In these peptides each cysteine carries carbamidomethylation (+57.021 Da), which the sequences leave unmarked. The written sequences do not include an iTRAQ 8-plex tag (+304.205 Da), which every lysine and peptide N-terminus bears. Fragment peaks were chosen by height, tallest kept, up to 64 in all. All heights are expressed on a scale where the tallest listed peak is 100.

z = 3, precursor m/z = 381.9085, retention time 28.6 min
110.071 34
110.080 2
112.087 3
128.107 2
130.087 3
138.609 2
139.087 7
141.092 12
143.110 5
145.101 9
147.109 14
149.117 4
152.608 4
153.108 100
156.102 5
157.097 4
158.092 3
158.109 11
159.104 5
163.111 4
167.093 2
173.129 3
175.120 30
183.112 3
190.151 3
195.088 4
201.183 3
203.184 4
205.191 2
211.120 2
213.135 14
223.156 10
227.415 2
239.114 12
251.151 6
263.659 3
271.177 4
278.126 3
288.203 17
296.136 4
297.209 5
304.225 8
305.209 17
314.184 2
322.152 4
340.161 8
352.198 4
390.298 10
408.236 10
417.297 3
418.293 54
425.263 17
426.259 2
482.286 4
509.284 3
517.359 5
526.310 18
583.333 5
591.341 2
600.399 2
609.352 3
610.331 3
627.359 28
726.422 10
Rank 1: IVTTHIR
Confidence: very strong
Chemical formula: C44[13C]7H90N15[15N]O13
Mass error: -3.6 ppm
Explained intensity: 54%
Bonds covered: 6 of 6
Stretches of unproven order: none
Fragment ions: imm. H = 110.071, imm. R-17 = 112.087, y1-17 = 158.092, y1 = 175.120, TH-28 internal = 211.120, y3(2+) = 213.135, HI-28 internal = 223.156, TH internal = 239.114, HI internal = 251.151, y4(2+) = 263.659, y2-17 = 271.177, y2 = 288.203, y5(2+) = 314.184, TTH-18 internal = 322.152, TTH internal = 340.161, THI internal = 352.198, a1 = 390.298, y3-17 = 408.236, b1 = 418.293, y3 = 425.263, y4-17 = 509.284, b2 = 517.359, y4 = 526.310, b3-18 = 600.399, y5-18 = 609.352, y5-17 = 610.331, y5 = 627.359, y6 = 726.422

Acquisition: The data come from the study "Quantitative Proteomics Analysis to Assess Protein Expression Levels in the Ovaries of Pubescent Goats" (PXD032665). This sample is of Capra hircus origin. Sample conditions: strain: Anhui white goat; material: ovary; itraq mix: prepubertal and pubertal ovaries. Digestion of the proteins employed trypsin. Spectrometer: Q Exactive HF.